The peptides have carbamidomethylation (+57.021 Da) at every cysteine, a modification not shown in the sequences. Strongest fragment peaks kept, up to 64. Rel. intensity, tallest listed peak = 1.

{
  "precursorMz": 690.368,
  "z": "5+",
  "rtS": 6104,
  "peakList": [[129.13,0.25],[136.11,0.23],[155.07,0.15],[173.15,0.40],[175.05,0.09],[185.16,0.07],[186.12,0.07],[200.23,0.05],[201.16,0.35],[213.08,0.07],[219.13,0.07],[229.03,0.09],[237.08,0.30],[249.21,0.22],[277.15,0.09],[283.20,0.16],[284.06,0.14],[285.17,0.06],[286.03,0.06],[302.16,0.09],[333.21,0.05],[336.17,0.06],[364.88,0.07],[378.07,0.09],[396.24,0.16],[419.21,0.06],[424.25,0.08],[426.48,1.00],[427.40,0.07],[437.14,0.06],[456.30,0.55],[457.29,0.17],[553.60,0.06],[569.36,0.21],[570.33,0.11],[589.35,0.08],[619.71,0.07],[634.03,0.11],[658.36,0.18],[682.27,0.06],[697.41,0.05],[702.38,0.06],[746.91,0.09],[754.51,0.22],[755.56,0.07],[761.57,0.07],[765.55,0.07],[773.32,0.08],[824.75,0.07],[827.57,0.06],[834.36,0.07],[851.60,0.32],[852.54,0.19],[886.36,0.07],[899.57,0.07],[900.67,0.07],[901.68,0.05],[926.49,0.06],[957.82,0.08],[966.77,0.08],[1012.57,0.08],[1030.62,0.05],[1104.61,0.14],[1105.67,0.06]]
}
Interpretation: AETYGDIAKLEQLLDEHANVSALDPGKLPAIR
Confidence in the match: 0.90
Lower-ranked matches: none found
Molecular formula: C152H247N41O50
Bond coverage: 10 of 31
Protein match: Cobaltochelatase, CobN subunit (cobN, A0QZ17)
Protein positions: 601-632
Precursor neutral mass: 3446.804 Da
Fragment ions: 175.05 = y1; 456.30 = y4; 569.36 = y5; 697.41 = y6; 754.51 = y7; 378.07 = y7++; 851.60 = y8; 426.48 = y8++; 966.77 = y9; 761.57 = y15++; 201.16 = b2; 302.16 = b3; 173.15 = a2; 136.11 = immonium Y; 457.29 = y4 isotope; 755.56 = y7 isotope; 852.54 = y8 isotope

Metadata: The sample originates from Mycolicibacterium smegmatis. Whole-cell proteomics of Mycobacterium smegmatis wild type and a nagA deletion mutant grown in 7H9 medium to mid-exponential phase. The study asks how loss of the GlcNAc-6-P deacetylase NagA changes cell wall related protein abundance. Sample conditions: material: whole cells; medium: Middlebrook 7H9; time: mid-exponential phase (OD600 0.8); genotype: wild type. Digestion protease: trypsin. Acquired on Orbitrap Fusion. The fragment scans are low resolution (about ±0.5 m/z).